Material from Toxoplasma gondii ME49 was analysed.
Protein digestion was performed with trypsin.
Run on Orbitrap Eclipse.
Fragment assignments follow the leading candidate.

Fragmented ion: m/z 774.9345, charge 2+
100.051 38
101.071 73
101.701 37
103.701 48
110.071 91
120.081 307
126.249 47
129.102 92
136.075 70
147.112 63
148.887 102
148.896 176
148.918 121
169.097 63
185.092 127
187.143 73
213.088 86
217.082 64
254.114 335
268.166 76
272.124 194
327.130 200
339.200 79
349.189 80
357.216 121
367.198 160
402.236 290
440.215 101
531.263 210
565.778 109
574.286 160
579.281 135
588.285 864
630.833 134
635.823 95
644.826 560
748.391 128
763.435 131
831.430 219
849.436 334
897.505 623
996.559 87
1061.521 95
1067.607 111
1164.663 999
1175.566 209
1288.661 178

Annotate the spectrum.
y1 147.112, y4 402.236, y9 897.505, y11 1067.607, y12 1164.663, b2 185.092, b3 272.124, y1-H2O 129.102, b3-H2O 254.114, b4-H2O 367.198, internal PAV 268.166

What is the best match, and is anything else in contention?
SPSLPAVPVEGLPGTK
Chance of being right: 0.99
Other possibilities: nothing close